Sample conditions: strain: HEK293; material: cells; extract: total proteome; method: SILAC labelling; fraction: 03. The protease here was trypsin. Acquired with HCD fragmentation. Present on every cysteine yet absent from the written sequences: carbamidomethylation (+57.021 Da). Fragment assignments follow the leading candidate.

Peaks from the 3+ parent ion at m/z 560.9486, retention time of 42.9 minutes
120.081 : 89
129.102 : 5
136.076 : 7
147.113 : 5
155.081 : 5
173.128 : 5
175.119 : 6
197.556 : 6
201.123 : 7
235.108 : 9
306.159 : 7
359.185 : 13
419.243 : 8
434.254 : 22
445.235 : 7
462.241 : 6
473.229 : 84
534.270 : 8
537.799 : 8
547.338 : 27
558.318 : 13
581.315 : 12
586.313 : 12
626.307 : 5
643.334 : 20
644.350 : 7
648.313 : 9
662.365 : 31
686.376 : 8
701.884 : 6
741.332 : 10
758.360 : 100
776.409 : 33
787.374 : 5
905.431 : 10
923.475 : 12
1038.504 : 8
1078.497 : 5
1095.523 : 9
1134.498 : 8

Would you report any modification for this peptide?
No, none.

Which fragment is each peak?
147.113 (y1), 434.254 (y3), 547.338 (y4), 662.365 (y5), 776.409 (y6), 923.475 (y7), 462.241 (y7++), 1038.504 (y8), 1095.523 (y9), 359.185 (b3), 473.229 (b4), 586.313 (b5), 643.334 (b6), 758.360 (b7), 905.431 (b8), 1134.498 (b10), 129.102 (y1-H2O), 644.350 (y5-H2O), 1078.497 (y9-NH3), 626.307 (b6-NH3), 741.332 (b7-NH3), 445.235 (a4), 558.318 (a5), 120.081 (imm. F)

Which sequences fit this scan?
RAMNLGDFNDIMRK
Match probability: 0.99